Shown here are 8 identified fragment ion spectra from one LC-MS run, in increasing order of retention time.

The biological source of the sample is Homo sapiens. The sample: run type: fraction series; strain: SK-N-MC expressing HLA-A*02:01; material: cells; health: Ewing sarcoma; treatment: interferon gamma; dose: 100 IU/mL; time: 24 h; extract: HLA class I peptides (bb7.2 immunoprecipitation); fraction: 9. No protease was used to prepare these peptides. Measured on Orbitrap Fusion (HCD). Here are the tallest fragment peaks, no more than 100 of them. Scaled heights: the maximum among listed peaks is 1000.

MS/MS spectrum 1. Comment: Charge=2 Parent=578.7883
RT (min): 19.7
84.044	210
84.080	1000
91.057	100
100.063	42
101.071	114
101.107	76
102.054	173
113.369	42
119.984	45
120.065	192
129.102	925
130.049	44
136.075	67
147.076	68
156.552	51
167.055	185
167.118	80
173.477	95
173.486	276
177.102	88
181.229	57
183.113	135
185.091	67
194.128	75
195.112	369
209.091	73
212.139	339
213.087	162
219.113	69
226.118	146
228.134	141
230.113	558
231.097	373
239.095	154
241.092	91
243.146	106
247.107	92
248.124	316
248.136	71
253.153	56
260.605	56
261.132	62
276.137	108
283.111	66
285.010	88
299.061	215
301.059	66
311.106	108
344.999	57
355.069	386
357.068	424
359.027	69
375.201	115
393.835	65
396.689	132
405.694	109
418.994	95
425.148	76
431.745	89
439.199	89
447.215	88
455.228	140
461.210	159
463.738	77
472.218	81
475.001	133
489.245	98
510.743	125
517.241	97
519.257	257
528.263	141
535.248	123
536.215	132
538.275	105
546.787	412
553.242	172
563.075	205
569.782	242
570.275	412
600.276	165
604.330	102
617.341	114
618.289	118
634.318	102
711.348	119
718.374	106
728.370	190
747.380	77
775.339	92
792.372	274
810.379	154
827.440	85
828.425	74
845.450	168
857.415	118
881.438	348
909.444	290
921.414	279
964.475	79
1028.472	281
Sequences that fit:
* KM(+15.99)YNKEVQT: 99%
Fragment annotation: y1 (120.065), y2 (248.124), y5 (604.330), y6 (718.374), y7 (881.438), y8 (1028.472), b2 (276.137), b3 (439.199), b4 (553.242), b6 (810.379), b6^2+ (405.694), b7 (909.444), b7^2+ (455.228), b8^2+ (519.257), y1-H2O (102.054), y2-H2O (230.113), y2-NH3 (231.097), y8-CH4SO (964.475), b2-CH4SO (212.139), b3-CH4SO (375.201), b4-CH4SO (489.245), b4-NH3 (536.215), b5-CH4SO (617.341), b6-H2O (792.372), b6-H2O^2+ (396.689), b7-CH4SO (845.450), b8-NH3^2+ (510.743), a1 (101.107), precursor-CH4SO^2+ (546.787), precursor-H2O^2+ (569.782), precursor-NH3^2+ (570.275), internal M(+15.99)YN (425.148), internal YNKE (535.248), imm E-H2O (84.044), imm K-NH3 (84.080), imm Q (101.071), imm Y (136.075)

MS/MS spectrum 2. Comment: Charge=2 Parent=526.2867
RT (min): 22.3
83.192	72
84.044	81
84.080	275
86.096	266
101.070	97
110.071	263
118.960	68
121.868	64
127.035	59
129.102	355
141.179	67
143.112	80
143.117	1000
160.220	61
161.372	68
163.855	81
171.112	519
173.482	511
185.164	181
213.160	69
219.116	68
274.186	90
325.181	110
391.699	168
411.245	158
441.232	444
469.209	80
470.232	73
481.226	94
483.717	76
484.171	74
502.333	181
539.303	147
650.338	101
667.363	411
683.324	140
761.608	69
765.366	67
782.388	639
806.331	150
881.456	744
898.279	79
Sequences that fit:
* AVVDQQHRV: 99%
Fragment annotation: y2 (274.186), y3 (411.245), y4 (539.303), y5 (667.363), y6 (782.388), y6^2+ (391.699), y7 (881.456), y7^2+ (441.232), b2 (171.112), y5-NH3 (650.338), y6-NH3 (765.366), a2 (143.117), imm Q-NH3 (84.044), imm Q (101.070), imm H (110.071)

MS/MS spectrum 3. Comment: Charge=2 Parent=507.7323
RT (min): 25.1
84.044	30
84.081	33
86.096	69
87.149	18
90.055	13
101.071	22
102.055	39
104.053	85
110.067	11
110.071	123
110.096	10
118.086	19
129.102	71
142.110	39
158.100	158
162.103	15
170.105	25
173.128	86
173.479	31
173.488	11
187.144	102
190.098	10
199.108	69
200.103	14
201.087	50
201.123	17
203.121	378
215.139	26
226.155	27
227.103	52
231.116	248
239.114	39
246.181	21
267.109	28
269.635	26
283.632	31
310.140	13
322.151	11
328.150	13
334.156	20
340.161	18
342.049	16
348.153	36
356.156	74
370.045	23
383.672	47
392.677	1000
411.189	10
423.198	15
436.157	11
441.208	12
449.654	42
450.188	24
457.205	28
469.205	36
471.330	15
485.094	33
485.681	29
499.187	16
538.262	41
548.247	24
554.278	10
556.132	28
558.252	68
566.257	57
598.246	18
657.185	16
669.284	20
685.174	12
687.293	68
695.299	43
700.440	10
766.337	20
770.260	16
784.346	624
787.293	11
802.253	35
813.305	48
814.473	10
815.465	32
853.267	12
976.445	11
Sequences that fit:
* MVPETTHEA: 99%
Fragment annotation: y1 (90.055), y3 (356.156), y6 (687.293), y7 (784.346), y7^2+ (392.677), b2 (231.116), b4 (457.205), b5 (558.252), y2-H2O (201.087), y6-H2O (669.284), y7-H2O (766.337), y7-H2O^2+ (383.672), a2 (203.121), internal PE-CO (199.108), internal PE (227.103), internal TH (239.114), internal HE (267.109), internal PET-H2O (310.140), internal TTH-H2O (322.151), internal PET (328.150), internal TTH (340.161), internal ETTH (469.205), internal PETTH (566.257), internal PETTHE (695.299), imm E-H2O (84.044), imm E (102.055), imm M (104.053), imm H (110.071)

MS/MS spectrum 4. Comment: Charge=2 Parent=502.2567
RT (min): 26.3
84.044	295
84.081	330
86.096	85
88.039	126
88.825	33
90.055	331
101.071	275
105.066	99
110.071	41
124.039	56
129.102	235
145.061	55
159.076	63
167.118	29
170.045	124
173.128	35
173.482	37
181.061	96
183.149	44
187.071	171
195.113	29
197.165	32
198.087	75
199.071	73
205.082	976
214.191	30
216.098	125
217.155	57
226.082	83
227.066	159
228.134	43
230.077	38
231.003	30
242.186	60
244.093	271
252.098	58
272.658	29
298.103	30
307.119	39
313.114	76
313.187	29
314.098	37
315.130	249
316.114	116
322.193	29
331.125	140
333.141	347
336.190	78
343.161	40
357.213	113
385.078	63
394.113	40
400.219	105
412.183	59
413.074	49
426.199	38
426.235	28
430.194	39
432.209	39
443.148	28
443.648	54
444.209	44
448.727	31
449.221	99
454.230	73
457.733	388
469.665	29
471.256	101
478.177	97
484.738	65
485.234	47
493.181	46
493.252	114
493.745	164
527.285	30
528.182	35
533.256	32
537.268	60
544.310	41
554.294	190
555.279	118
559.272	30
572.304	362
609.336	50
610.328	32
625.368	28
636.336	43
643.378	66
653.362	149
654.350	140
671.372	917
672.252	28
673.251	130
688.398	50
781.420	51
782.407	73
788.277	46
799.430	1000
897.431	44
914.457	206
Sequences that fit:
* KLDNTVQDA: 99%
Fragment annotation: y1 (90.055), y2 (205.082), y3 (333.141), y4 (432.209), y5 (533.256), b2 (242.186), b3 (357.213), b4 (471.256), b5 (572.304), b6 (671.372), b6^2+ (336.190), b7 (799.430), b7^2+ (400.219), b8 (914.457), b8^2+ (457.733), y2-H2O (187.071), y3-H2O (315.130), y3-NH3 (316.114), b4-NH3 (454.230), b5-H2O (554.294), b5-NH3 (555.279), b6-H2O (653.362), b6-NH3 (654.350), b7-H2O (781.420), b7-NH3 (782.407), b8-NH3 (897.431), b8-H2O^2+ (448.727), b8-NH3^2+ (449.221), a2 (214.191), a5 (544.310), a6 (643.378), precursor-H2O^2+ (493.252), precursor-NH3^2+ (493.745), internal NT-H2O (198.087), internal NT (216.098), internal VQ (228.134), internal DN (230.077), internal QD (244.093), internal DNT-H2O (313.114), internal DNT (331.125), internal LDN (343.161), internal DNTV (430.194), internal LDNT (444.209), imm Q-NH3 (84.044), imm K-NH3 (84.081), imm L/I (86.096), imm D (88.039), imm Q (101.071)

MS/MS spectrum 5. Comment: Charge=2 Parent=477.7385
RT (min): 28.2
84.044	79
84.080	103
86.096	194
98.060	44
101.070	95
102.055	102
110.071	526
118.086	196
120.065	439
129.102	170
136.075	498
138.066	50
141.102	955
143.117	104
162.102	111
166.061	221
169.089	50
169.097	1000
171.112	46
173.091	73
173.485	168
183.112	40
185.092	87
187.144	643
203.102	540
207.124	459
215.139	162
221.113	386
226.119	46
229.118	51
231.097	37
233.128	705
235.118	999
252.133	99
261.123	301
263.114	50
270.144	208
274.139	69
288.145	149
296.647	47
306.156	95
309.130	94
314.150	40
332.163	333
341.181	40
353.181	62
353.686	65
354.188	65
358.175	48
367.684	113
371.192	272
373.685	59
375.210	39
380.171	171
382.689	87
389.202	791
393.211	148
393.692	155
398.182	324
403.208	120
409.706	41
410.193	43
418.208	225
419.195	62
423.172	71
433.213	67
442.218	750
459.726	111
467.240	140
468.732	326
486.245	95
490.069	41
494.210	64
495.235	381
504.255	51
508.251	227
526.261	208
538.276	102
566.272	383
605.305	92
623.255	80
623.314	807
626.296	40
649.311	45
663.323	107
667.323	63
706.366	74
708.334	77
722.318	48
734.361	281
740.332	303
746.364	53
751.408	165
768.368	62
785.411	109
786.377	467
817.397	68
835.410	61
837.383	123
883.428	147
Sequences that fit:
* APYPHPATT: 99%
Fragment annotation: y1 (120.065), y2 (221.113), y4 (389.202), y5 (526.261), y6 (623.314), y7 (786.377), y7^2+ (393.692), y8 (883.428), y8^2+ (442.218), b2 (169.097), b3 (332.163), b5 (566.272), b6 (663.323), b7 (734.361), b7^2+ (367.684), b8 (835.410), b8^2+ (418.208), y1-H2O (102.055), y2-H2O (203.102), y3-H2O (274.139), y4-H2O (371.192), y5-H2O (508.251), y6-H2O (605.305), y7-H2O (768.368), y8-H2O^2+ (433.213), b3-H2O (314.150), b8-H2O (817.397), a2 (141.102), a5 (538.276), a7 (706.366), precursor-H2O^2+ (468.732), internal AT (173.091), internal PH-CO (207.124), internal PY-CO (233.128), internal PH (235.118), internal PAT-H2O (252.133), internal PY (261.123), internal PAT (270.144), internal HPA (306.156), internal PYP (358.175), internal YPH (398.182), internal PHPA (403.208), internal PYPH (495.235), internal PHPAT (504.255), imm H (110.071), imm Y (136.075)

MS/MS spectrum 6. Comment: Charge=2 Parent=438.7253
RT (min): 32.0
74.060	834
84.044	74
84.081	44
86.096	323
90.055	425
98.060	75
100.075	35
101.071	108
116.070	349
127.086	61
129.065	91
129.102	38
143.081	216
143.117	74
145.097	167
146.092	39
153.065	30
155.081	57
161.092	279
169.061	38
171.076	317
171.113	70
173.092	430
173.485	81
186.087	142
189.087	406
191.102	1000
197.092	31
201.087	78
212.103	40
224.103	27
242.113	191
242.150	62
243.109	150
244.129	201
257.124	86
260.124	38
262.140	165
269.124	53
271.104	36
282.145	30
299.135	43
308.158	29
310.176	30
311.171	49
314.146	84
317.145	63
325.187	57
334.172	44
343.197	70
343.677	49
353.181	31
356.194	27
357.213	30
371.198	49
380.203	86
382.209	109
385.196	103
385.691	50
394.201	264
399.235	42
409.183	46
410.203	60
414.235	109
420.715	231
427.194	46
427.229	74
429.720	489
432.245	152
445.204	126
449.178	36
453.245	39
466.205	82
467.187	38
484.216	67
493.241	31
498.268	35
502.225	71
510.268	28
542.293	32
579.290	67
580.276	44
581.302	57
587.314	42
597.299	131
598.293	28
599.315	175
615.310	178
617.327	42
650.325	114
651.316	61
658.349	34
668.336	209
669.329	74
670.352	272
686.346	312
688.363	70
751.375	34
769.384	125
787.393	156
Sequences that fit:
* STAGQGLATA: 99%
Fragment annotation: y1 (90.055), y2 (191.102), y3 (262.140), y5 (432.245), y7 (617.327), y8 (688.363), b2 (189.087), b3 (260.124), b4 (317.145), b5 (445.204), b6 (502.225), b7 (615.310), b8 (686.346), b9 (787.393), y2-H2O (173.092), y3-H2O (244.129), y4-H2O (357.213), y5-H2O (414.235), y6-H2O (542.293), y7-H2O (599.315), y8-H2O (670.352), b2-H2O (171.076), b3-H2O (242.113), b4-H2O (299.135), b5-H2O (427.194), b6-H2O (484.216), b7-H2O (597.299), b8-H2O (668.336), b9-H2O (769.384), a2 (161.092), a7 (587.314), a8 (658.349), precursor-H2O^2+ (429.720), internal AG (129.065), internal GL-CO (143.117), internal GL (171.113), internal GQ (186.087), internal GLA (242.150), internal GQG (243.109), internal AGQ (257.124), internal AGQG (314.146), internal GLAT (343.197), internal GQGL (356.194), imm T (74.060), imm Q-NH3 (84.044), imm L/I (86.096), imm Q (101.071)

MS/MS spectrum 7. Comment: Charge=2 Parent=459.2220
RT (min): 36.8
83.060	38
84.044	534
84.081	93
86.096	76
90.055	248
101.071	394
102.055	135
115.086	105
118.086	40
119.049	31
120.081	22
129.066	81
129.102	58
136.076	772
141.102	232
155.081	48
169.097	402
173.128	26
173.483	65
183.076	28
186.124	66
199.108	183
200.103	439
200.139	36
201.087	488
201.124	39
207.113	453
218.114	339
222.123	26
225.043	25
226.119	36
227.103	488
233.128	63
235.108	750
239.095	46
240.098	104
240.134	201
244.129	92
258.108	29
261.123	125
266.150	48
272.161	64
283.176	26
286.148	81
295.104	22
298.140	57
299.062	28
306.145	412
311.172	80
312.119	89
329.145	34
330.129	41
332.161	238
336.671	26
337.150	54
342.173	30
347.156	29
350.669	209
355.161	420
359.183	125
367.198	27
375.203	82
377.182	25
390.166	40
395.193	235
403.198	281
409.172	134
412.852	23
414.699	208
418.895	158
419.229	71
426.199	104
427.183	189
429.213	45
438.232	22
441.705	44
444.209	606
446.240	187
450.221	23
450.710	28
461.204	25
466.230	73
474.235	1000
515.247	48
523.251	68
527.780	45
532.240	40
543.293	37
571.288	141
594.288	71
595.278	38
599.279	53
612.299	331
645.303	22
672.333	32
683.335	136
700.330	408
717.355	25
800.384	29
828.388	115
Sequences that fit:
* YAAPAPEQA: 99%
Fragment annotation: y1 (90.055), y2 (218.114), y3 (347.156), y4 (444.209), y5 (515.247), y6 (612.299), y7 (683.335), b2 (235.108), b3 (306.145), b4 (403.198), b5 (474.235), b6 (571.288), b7 (700.330), b8 (828.388), y2-H2O (200.103), y2-NH3 (201.087), y3-H2O (329.145), y3-NH3 (330.129), y4-H2O (426.199), y4-NH3 (427.183), y6-H2O (594.288), y6-NH3 (595.278), a2 (207.113), a4 (375.203), a5 (446.240), a6 (543.293), a7 (672.333), precursor-H2O^2+ (450.221), precursor-NH3^2+ (450.710), internal AP-CO (141.102), internal AP (169.097), internal PE-CO (199.108), internal PE (227.103), internal EQ-H2O (240.098), internal AAP (240.134), internal EQ (258.108), internal PAP (266.150), internal APE (298.140), internal AAPA (311.172), internal PEQ-H2O (337.150), internal PEQ (355.161), internal PAPE (395.193), internal PAPEQ (523.251), imm E-H2O (84.044), imm Q (101.071), imm E (102.055), imm Y (136.076)

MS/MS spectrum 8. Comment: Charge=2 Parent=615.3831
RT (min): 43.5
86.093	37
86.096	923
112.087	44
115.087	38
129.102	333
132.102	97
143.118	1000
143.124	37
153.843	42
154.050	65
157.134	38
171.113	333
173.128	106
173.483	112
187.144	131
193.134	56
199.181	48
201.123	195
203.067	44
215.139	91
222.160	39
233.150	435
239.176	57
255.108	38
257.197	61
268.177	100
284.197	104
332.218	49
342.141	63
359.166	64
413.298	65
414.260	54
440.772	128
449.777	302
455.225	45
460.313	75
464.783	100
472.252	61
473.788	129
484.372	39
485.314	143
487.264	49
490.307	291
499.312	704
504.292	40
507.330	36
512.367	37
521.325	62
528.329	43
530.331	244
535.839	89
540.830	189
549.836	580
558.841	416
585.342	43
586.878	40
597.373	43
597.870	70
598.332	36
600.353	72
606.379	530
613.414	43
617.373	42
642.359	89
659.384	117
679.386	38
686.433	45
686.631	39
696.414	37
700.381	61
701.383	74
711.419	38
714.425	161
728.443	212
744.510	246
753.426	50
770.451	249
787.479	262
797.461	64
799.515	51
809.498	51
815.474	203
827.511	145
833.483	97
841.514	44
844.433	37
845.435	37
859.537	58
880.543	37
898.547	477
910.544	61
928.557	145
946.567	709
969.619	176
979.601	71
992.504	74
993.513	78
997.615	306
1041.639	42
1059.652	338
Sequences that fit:
* GLLSDRKKVTL: 99%
Fragment annotation: y1 (132.102), y2 (233.150), y3 (332.218), y4 (460.313), y6 (744.510), y7 (859.537), y8 (946.567), y8^2+ (473.788), y9 (1059.652), y9^2+ (530.331), y10^2+ (586.878), b2 (171.113), b3 (284.197), b6 (642.359), b7 (770.451), b8 (898.547), b8^2+ (449.777), b9 (997.615), b9^2+ (499.312), b10^2+ (549.836), y2-H2O (215.139), y8-H2O (928.557), y8-H2O^2+ (464.783), y9-H2O (1041.639), y9-H2O^2+ (521.325), b7-NH3 (753.426), b8-H2O (880.543), b8-H2O^2+ (440.772), b9-H2O (979.601), b9-H2O^2+ (490.307), b10-H2O^2+ (540.830), a2 (143.118), a9 (969.619), precursor-H2O^2+ (606.379), internal LS-CO (173.128), internal LS (201.123), internal SD (203.067), internal KK (257.197), internal SDR (359.166), internal RKK (413.298), internal LSDR (472.252), internal SDRK (487.264), internal RKKV (512.367), internal DRKK (528.329), imm L/I (86.096), imm R-NH3 (112.087)